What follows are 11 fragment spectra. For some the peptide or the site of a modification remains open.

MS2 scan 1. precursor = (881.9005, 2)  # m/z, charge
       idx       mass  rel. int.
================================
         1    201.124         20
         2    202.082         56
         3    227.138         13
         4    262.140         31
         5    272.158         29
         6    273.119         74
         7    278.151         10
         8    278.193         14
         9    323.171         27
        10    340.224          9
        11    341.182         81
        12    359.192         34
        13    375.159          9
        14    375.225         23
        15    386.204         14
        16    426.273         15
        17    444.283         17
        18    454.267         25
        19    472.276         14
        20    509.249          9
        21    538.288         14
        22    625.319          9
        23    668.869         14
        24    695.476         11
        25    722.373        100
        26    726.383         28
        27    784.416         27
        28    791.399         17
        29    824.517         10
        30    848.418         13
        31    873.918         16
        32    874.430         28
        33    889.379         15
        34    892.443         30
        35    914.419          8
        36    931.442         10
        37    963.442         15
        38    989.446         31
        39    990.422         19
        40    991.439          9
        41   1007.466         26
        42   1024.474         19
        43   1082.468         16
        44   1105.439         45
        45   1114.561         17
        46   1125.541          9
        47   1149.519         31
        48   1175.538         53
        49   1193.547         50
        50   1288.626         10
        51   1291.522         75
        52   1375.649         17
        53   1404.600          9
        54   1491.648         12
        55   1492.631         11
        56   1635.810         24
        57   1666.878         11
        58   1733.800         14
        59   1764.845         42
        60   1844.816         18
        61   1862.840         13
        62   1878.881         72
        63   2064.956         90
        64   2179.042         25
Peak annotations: 262.140 -> y2 +DK | 375.225 -> y3 +I | 538.288 -> y4 +Y | 625.319 -> y5 +S | 722.373 -> y6 +P | 889.379 -> y7 +S[+79.9663] | 990.422 -> y8 +T | 1105.439 -> y9 +D | 1291.522 -> y10 +W | 1404.600 -> y11 +L | 1491.648 -> y12 +S | 272.158 -> b3 +TGL | 359.192 -> b4 +S | 472.276 -> b5 +L | 874.430 -> b8 +WDT | 791.399 -> y7-H3PO4 | 892.443 -> y8-H3PO4 | 1007.466 -> y9-H3PO4 | 1193.547 -> y10-H3PO4 | 341.182 -> b4-H2O | 454.267 -> b5-H2O | 444.283 -> a5 | 201.124 -> internal LS
Candidates:
* TGLSLWDTS[+79.9663]PSYIDK: 99%
Theoretical neutral mass: 1761.7862 Da | Precursor error: +0.1 ppm | Observed mass: 1761.786 Da

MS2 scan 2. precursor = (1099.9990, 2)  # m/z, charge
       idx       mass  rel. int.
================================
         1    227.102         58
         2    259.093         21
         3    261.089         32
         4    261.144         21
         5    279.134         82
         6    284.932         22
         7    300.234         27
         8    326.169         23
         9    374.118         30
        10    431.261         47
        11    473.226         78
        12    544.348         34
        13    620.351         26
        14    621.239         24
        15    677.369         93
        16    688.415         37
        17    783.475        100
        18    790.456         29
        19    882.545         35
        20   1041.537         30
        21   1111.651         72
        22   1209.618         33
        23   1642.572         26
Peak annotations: 431.261 -> y4 | 544.348 -> y5 +L | 1209.618 -> y11 | 374.118 -> b3 +EDE | 783.475 -> y8-H3PO4 | 882.545 -> y9-H3PO4 | 1111.651 -> y11-H3PO4
Candidates:
* EDEMEENLTQVGS[+79.9663]ILGNLK: 90%
Theoretical neutral mass: 2197.9814 Da | Precursor error: +0.9 ppm | Observed mass: 2197.983 Da

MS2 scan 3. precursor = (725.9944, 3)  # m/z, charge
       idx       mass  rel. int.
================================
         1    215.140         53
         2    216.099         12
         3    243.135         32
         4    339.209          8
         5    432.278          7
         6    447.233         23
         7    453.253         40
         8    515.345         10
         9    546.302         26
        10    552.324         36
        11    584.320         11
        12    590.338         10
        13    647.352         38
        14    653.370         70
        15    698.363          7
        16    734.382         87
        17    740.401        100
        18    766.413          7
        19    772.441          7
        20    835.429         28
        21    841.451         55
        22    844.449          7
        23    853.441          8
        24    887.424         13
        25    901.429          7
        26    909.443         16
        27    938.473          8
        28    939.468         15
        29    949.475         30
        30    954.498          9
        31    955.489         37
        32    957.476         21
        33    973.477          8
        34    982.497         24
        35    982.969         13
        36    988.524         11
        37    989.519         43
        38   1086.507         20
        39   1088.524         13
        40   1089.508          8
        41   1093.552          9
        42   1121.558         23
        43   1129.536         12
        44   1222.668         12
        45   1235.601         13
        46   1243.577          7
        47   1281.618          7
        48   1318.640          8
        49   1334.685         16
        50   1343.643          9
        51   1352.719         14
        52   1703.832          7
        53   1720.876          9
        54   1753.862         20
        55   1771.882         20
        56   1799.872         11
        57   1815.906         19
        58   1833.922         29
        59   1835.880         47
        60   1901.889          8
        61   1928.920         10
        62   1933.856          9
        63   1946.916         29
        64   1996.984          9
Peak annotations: 447.233 -> y4 | 546.302 -> y5 +V | 647.352 -> y6 +T | 734.382 -> y7 +S | 835.429 -> y8 +T | 949.475 -> y9 +N | 1933.856 -> y17 | 243.135 -> b2 +LE | 584.320 -> b5 +NAR | 1835.880 -> y17-H3PO4 | 982.969 -> y18-H3PO4^2+ | 982.497 -> b9-H3PO4 | 1129.536 -> b10-H3PO4 | 1243.577 -> b11-H3PO4 | 215.140 -> a2
Candidates:
* LENARLS[+79.9663]SEM[+15.9949]NTSTVNSAR: 60%
* LENARLSS[+79.9663]EM[+15.9949]NTSTVNSAR: 40%
Positional isomers that this scan does not fully resolve.
Observed mass: 2174.961 Da

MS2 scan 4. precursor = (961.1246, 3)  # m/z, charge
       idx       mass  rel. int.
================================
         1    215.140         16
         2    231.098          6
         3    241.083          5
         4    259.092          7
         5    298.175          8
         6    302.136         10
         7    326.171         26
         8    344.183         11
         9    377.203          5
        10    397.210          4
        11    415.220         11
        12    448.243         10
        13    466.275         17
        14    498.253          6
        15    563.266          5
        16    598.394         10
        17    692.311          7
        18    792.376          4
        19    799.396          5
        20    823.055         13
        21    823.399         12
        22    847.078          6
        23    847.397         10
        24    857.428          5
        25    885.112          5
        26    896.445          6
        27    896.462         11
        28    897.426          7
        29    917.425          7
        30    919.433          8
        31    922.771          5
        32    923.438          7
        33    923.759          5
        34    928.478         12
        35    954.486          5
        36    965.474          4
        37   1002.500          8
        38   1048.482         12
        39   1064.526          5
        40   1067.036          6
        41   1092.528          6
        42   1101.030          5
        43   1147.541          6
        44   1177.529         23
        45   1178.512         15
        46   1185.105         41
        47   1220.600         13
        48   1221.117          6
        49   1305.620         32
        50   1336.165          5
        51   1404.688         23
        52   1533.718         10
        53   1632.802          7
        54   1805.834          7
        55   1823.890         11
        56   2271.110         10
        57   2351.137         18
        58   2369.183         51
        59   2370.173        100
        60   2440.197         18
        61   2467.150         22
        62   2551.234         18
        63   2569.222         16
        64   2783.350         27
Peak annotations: 377.203 -> y3 +TEK | 448.243 -> y4 +A | 563.266 -> y5 +D | 692.311 -> y6 +E | 919.433 -> y8 +NI | 1048.482 -> y9 +E | 1177.529 -> y10 +E | 1305.620 -> y11 +K | 1404.688 -> y12 +V | 1533.718 -> y13 +E | 1632.802 -> y14 +V | 2467.150 -> y21 | 923.438 -> y24^3+ +TEA | 215.140 -> b2 +IT | 344.183 -> b3 +E | 415.220 -> b4 +A | 2369.183 -> y21-H3PO4 | 1185.105 -> y21-H3PO4^2+ | 2440.197 -> y22-H3PO4 | 1220.600 -> y22-H3PO4^2+ | 326.171 -> b3-H2O | 397.210 -> b4-H2O | 928.478 -> p-H3PO4^3+ | 231.098 -> internal TE | 241.083 -> internal EE-H2O | 259.092 -> internal EE | 302.136 -> internal TEA | 2370.173 -> y21-H3PO4 isotope
Candidates:
* ITEAPAS[+79.9663]EKEIVEVKEENIEDATEK: 99%
Theoretical neutral mass: 2880.3529 Da | Precursor error: -0.3 ppm | Observed mass: 2880.352 Da

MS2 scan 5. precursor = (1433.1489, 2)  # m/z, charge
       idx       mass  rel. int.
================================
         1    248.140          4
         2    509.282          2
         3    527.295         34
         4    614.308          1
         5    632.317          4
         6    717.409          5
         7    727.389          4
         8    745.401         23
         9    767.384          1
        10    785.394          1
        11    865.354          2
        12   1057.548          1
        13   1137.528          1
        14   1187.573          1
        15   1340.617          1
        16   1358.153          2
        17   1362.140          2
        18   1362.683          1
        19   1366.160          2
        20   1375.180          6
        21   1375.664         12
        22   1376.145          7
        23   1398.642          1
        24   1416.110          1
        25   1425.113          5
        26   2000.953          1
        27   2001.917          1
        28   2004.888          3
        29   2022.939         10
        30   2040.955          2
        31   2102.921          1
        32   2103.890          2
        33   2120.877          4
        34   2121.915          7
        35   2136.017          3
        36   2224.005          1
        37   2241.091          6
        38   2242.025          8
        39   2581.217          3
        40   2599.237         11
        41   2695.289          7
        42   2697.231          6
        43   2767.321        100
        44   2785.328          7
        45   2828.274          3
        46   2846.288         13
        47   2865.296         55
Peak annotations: 527.295 -> y5 | 865.354 -> y9 | 2120.877 -> y24 | 2697.231 -> y29 | 632.317 -> b6 | 745.401 -> b7 +L | 1057.548 -> b11 | 2000.953 -> b22 | 509.282 -> y5-H2O | 767.384 -> y9-H3PO4 | 2022.939 -> y24-H3PO4 | 2102.921 -> y24-H2O | 2103.890 -> y24-NH3 | 2136.017 -> y25-H3PO4 | 1187.573 -> y27-H3PO4^2+ | 2599.237 -> y29-H3PO4 | 248.140 -> b3-H2O | 614.308 -> b6-H2O | 727.389 -> b7-H2O | 2040.955 -> b23-NH3 | 717.409 -> a7 | 2865.296 -> p
Candidates:
* APPQTHLPSGASSGTGSASATHGGGS[+79.9663]PPGTR: 45%
* another sequence or form: 55%
Observed mass: 2864.283 Da

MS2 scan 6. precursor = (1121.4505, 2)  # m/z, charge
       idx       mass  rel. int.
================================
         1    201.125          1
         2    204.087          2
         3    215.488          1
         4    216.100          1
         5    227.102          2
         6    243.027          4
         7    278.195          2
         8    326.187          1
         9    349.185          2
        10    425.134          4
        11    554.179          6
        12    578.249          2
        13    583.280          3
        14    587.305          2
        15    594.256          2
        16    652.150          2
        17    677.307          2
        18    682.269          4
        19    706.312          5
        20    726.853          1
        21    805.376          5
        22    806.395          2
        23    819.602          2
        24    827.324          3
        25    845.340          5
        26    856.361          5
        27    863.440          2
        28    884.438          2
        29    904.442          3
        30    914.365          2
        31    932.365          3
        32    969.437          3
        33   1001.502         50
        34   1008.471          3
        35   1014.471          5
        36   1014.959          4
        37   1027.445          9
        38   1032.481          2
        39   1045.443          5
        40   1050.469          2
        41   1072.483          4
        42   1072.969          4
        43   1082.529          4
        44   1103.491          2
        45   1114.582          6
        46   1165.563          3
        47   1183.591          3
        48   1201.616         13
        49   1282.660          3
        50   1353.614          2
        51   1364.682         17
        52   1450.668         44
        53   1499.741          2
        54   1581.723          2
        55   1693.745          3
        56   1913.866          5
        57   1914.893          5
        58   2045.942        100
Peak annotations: 349.185 -> y3 +SSR | 578.249 -> y5 +ND | 706.312 -> y6 +Q | 805.376 -> y7 +V | 904.442 -> y8 +V | 1001.502 -> y9 +P | 1114.582 -> y10 +L | 1201.616 -> y11 +S | 1364.682 -> y12 +Y | 1183.591 -> y11-H2O | 652.150 -> b5-H3PO4
Candidates:
* [+42.0106]-S[+79.9663]S[+79.9663]DEEKYSLPVVQNDSSR: 99%
Theoretical neutral mass: 2240.8876 Da | Precursor error: -0.5 ppm | Observed mass: 2240.886 Da

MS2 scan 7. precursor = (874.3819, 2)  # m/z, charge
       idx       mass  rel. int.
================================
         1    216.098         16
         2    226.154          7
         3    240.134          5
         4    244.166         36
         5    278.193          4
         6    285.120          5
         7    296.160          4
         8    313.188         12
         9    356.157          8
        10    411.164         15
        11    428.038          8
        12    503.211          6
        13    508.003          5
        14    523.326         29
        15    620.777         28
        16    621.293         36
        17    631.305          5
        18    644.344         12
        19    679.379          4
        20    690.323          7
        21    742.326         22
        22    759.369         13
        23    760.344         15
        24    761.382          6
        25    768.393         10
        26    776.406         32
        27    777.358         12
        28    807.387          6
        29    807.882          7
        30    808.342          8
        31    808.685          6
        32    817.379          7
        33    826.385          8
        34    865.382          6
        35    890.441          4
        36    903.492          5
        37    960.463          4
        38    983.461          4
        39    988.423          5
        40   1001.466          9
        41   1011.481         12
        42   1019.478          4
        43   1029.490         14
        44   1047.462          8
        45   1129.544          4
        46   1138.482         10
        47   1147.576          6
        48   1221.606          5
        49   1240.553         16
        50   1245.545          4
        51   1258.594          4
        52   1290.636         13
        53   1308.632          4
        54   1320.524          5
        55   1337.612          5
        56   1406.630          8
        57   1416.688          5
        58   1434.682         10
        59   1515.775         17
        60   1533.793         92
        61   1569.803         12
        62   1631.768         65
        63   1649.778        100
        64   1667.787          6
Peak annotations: 244.166 -> y2 +PK | 411.164 -> y3 +S[+79.9663] | 621.293 -> y5 +PI | 988.423 -> y8 +LSS[+79.9663] | 1245.545 -> y10 +KE | 216.098 -> b2 +NT | 503.211 -> b5 +SAE | 631.305 -> b6 +K | 760.344 -> b7 +E | 960.463 -> b9 +LS | 1337.612 -> b12 +S[+79.9663]PI | 226.154 -> y2-H2O | 313.188 -> y3-H3PO4 | 523.326 -> y5-H3PO4 | 690.323 -> y6-H3PO4 | 777.358 -> y7-H3PO4 | 890.441 -> y8-H3PO4 | 1019.478 -> y9-H3PO4 | 1147.576 -> y10-H3PO4 | 1434.682 -> y13-H3PO4 | 808.342 -> y14-H2O^2+ | 285.120 -> b3-H2O | 356.157 -> b4-H2O | 742.326 -> b7-H2O | 1029.490 -> b10-H3PO4 | 1406.630 -> b13-H3PO4 | 865.382 -> p-H2O^2+
Candidates:
* NTSAEKELSS[+79.9663]PIS[+79.9663]PK: 99%
Theoretical neutral mass: 1746.7478 Da | Precursor error: +0.8 ppm | Observed mass: 1746.749 Da

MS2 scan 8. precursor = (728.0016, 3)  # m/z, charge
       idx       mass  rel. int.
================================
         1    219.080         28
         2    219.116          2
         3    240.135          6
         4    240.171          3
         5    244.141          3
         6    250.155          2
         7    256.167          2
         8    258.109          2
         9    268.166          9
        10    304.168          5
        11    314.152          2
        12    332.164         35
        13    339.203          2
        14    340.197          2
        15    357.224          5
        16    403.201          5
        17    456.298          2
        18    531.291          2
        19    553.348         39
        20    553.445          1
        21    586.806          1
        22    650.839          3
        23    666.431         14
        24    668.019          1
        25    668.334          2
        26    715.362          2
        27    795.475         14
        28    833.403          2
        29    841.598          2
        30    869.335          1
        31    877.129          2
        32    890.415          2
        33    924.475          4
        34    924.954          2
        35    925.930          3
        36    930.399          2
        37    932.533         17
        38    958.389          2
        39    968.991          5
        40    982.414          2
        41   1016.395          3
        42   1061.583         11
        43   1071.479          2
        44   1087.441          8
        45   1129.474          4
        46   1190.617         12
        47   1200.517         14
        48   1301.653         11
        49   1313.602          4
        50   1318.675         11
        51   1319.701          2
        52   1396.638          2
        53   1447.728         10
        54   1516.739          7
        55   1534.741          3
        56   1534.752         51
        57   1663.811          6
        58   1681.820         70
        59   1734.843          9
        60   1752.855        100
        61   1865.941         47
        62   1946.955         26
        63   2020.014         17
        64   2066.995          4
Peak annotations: 925.930 -> y15^2+ | 219.080 -> b2 +M[+15.9949]A | 332.164 -> b3 +L | 403.201 -> b4 +A | 244.141 -> y2-H3PO4 | 357.224 -> y3-H3PO4 | 456.298 -> y4-H3PO4 | 553.348 -> y5-H3PO4 | 666.431 -> y6-H3PO4 | 795.475 -> y7-H3PO4 | 932.533 -> y8-H3PO4 | 1061.583 -> y9-H3PO4 | 531.291 -> y9-H3PO4^2+ | 1190.617 -> y10-H3PO4 | 1318.675 -> y11-H3PO4 | 1447.728 -> y12-H3PO4 | 1534.752 -> y13-H3PO4 | 1681.820 -> y14-H3PO4 | 1752.855 -> y15-H3PO4 | 1865.941 -> y16-H3PO4 | 968.991 -> y17-H3PO4^2+ | 268.166 -> b3-CH4SO | 314.152 -> b3-H2O | 339.203 -> b4-CH4SO | 304.168 -> a3 | 256.167 -> internal ALA | 258.109 -> internal EQ
Candidates:
* M[+15.9949]ALAFSEQEEHELPVLS[+79.9663]R: 99%
Theoretical neutral mass: 2180.9813 Da | Precursor error: +0.7 ppm | Observed mass: 2180.983 Da

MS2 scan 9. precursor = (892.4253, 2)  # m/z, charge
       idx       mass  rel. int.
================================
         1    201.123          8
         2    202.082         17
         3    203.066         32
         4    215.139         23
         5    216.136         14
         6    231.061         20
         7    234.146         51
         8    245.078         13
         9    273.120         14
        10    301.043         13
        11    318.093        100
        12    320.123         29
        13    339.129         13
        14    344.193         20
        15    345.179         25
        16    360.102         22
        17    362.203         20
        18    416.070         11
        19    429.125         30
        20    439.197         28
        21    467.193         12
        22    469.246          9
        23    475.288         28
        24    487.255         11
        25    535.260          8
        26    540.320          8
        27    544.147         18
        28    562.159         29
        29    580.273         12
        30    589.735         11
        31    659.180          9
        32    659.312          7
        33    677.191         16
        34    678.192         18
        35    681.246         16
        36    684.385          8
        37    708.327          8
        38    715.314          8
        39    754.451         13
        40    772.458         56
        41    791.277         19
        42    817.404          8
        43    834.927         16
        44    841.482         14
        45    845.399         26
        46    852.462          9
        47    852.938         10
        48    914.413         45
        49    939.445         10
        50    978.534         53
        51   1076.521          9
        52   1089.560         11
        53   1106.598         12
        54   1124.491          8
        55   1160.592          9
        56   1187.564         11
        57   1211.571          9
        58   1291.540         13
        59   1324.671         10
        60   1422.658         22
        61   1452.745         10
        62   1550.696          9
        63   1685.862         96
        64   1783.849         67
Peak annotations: 234.146 -> y2 +SK | 362.203 -> y3 +Q | 475.288 -> y4 +L | 772.458 -> y7 +PSI | 939.445 -> y8 +S[+79.9663] | 1076.521 -> y9 +H | 320.123 -> b3 +FGD | 467.193 -> b4 +F | 580.273 -> b5 +L | 708.327 -> b6 +Q | 845.399 -> b7 +H | 1422.658 -> b12 | 1550.696 -> b13 +Q | 216.136 -> y2-H2O | 344.193 -> y3-H2O | 345.179 -> y3-NH3 | 754.451 -> y7-H2O | 841.482 -> y8-H3PO4 | 978.534 -> y9-H3PO4 | 1106.598 -> y10-H3PO4 | 1187.564 -> y10-NH3 | 914.413 -> b8-H3PO4 | 589.735 -> b10-H2O^2+ | 1211.571 -> b11-H3PO4 | 1291.540 -> b11-H2O | 1324.671 -> b12-H3PO4 | 1452.745 -> b13-H3PO4 | 439.197 -> a4 | 817.404 -> a7 | 1783.849 -> p | 201.123 -> internal SI
Candidates:
* FGDFLQHS[+79.9663]PSILQSK: 99%
Theoretical neutral mass: 1782.8342 Da | Precursor error: +1.0 ppm | Observed mass: 1782.836 Da

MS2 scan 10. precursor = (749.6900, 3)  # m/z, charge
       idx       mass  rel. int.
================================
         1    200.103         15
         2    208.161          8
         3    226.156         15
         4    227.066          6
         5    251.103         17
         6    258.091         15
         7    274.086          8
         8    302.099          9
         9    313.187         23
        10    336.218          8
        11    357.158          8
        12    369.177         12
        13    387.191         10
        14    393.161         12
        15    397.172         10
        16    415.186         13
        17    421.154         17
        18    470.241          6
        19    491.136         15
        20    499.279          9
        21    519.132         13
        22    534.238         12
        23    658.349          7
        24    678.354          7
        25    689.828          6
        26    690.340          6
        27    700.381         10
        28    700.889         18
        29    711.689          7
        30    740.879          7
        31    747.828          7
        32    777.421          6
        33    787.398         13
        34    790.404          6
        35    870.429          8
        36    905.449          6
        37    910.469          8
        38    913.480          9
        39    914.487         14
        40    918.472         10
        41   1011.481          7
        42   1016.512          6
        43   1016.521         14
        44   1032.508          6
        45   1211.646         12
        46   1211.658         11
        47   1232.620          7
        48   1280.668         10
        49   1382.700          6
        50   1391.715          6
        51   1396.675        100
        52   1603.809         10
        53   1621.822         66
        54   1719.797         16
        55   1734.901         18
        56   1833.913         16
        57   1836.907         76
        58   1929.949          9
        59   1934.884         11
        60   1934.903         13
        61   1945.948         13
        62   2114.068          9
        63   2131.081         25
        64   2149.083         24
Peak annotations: 658.349 -> y5 | 787.398 -> y6 +E | 747.828 -> y13^2+ | 1719.797 -> y15 +PK | 1945.948 -> y17 +LL | 302.099 -> b3 +EDG | 415.186 -> b4 +L | 1396.675 -> y13-H3PO4 | 1621.822 -> y15-H3PO4 | 1734.901 -> y16-H3PO4 | 227.066 -> b2-H2O | 397.172 -> b4-H2O
Candidates:
* EDGLLPKPLS[+79.9663]SGGEEEEKPR: 50%
* EDGLLPKPLSS[+79.9663]GGEEEEKPR: 40%
Positional isomers that this scan does not fully resolve.
Observed mass: 2246.048 Da

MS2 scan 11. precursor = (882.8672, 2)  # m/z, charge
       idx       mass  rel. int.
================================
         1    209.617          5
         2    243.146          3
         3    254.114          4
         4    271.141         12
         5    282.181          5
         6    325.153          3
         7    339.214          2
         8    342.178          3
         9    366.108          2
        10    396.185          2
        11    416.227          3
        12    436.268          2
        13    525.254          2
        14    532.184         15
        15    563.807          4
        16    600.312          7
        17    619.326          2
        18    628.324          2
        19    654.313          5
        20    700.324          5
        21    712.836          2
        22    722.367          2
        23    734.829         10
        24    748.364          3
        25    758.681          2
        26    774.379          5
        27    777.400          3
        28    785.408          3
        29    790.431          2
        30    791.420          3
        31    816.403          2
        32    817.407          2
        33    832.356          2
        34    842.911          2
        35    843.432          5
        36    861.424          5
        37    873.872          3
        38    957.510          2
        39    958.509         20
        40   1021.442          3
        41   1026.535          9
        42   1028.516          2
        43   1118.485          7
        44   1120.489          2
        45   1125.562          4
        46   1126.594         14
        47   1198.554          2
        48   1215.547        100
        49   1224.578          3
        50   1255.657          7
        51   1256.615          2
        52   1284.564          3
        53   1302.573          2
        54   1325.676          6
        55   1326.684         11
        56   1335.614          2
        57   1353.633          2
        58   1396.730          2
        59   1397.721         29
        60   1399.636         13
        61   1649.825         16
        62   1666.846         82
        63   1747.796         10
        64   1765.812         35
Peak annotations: 416.227 -> y4 | 600.312 -> y6 +PS | 774.379 -> y8 +SS | 1021.442 -> y10 +C[+57.0215]S | 1118.485 -> y11 +P | 1215.547 -> y12 +P | 1302.573 -> y13 +S | 1399.636 -> y14 +P | 700.324 -> y14^2+ | 366.108 -> b3 +TPS[+79.9663] | 1284.564 -> y13-H2O | 734.829 -> y15-H3PO4^2+ | 532.184 -> b5-H2O | 873.872 -> p-H2O^2+
Candidates:
* TPS[+79.9663]PSPPC[+57.0215]SSSPSPSGR: 90%
* T[+79.9663]PSPSPPC[+57.0215]SSSPSPSGR: 5%
Positional isomers that this scan does not fully resolve.
Theoretical neutral mass: 1763.7186 Da | Precursor error: +0.7 ppm | Observed mass: 1763.720 Da

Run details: The specimen is from Homo sapiens. The peptides result from digestion with trypsin. Mass spectrometer used: Q Exactive HF-X. Peaks come from MaxQuant's processed lists, in which most multiply charged fragments are given as 1+.